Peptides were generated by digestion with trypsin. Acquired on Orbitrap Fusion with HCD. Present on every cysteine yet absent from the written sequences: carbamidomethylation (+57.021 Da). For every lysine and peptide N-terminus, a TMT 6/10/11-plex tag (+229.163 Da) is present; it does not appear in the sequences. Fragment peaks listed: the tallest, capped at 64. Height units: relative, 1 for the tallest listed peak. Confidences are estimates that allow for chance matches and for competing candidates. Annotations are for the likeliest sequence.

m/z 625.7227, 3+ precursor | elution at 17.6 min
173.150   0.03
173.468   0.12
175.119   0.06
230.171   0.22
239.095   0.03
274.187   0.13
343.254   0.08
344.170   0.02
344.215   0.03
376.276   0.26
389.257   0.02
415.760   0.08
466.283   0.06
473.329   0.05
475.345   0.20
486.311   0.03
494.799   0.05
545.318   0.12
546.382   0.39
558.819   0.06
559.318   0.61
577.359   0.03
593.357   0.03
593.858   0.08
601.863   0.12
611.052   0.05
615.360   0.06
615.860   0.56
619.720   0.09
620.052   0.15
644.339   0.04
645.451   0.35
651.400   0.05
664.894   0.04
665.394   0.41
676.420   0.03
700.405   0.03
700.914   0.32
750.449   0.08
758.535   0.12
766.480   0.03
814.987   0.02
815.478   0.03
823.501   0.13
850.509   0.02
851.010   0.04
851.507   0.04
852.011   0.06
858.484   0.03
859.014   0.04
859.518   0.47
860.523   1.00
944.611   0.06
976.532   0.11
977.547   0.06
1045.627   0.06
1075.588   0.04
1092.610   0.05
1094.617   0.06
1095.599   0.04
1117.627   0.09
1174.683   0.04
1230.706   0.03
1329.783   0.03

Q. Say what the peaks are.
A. whole tag = 230.171, b1 = 344.215, y1 = 376.276, b3++ = 415.760, b4++ = 466.283, y2 = 475.345, b5++ = 494.799, y3 = 546.382, b6++ = 559.318, b7++ = 615.860, parent-H2O+++ = 619.720, parent-NH3+++ = 620.052, y4 = 645.451, b8++ = 665.394, b9++ = 700.914, b10++ = 750.449, y5 = 758.535, y10++ = 766.480, b6 = 1117.627, y9 = 1174.683, b7 = 1230.706, b8 = 1329.783

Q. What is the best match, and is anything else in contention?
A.
#1 NKETGEIVAVK - high, 99%

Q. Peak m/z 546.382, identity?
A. Assignment for m/z 546.382: y3, i.e. the last 3 residues (AVK), charge 1+.

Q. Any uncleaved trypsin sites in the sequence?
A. 1, located after K2.